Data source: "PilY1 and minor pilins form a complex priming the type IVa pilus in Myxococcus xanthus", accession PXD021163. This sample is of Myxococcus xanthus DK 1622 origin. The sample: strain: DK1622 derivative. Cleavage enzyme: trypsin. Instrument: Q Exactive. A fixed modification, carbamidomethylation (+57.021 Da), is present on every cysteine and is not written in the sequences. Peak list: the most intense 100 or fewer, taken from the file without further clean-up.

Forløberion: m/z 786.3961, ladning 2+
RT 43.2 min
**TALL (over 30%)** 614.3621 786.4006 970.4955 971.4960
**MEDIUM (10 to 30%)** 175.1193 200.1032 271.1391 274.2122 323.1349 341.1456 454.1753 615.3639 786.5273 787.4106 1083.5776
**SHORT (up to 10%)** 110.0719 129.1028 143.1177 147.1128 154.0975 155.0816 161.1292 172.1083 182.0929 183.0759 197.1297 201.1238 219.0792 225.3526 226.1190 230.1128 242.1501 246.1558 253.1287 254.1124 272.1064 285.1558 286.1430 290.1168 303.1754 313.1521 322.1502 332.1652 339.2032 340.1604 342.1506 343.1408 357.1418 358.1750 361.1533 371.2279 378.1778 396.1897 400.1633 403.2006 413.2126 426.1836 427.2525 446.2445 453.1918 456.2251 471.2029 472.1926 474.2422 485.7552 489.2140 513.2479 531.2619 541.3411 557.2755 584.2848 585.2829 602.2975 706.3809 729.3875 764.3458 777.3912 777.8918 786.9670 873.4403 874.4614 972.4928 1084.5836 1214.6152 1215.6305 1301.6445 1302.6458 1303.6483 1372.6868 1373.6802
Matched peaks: 175.12 y1 +R, 303.18 y2 +Q, 614.36 y5 +PTI, 729.39 y6 +D, 873.44 y8 +GS, 970.50 y9 +P, 485.76 y9++, 1083.58 y10 +L, 1214.62 y11 +M, 1301.64 y12 +S, 1372.69 y13 +A, 200.10 b2 +QA, 271.14 b3 +A, 358.18 b4 +S, 489.21 b5 +M, 602.30 b6 +L, 182.09 b2-H2O, 183.08 b2-NH3, 253.13 b3-H2O, 254.11 b3-NH3, 340.16 b4-H2O, 341.15 b4-NH3, 471.20 b5-H2O, 472.19 b5-NH3, 584.28 b6-H2O, 172.11 a2, 777.39 precursor-H2O++, 786.40 precursor++, 155.08 int PG, 219.08 int SM, 230.11 int AAS, 242.15 int IQ, 272.11 int ASM-H2O, 290.12 int ASM, 332.17 int SML, 357.14 int PGSD, 361.15 int AASM, 403.20 int ASML, 342.15 b4-NH3 isotope, 585.28 b6-H2O isotope, 615.36 y5 isotope, 777.89 precursor-H2O++ isotope, 971.50 y9 isotope, 972.49 y9 2nd isotope, 1084.58 y10 isotope, 1302.65 y12 isotope, 1303.65 y12 2nd isotope, 1373.68 y13 isotope
Match: QAASMLPGSDPTIQR (prob. 99%)
Elemental formula: C65H110N20O23S
Precursor mass error: +0.2 ppm
Intensity explained: 77%
Backbone bonds with an ion: 10 of 14
From protein: Conserved domain protein (MXAN_5036, Q1D2D2)
Residues: 94-108
Taxon: Myxococcus xanthus
Observed mass: 1570.778 Da
Residues whose order the peaks leave open: Q1-A2, G8-S9, P11-I13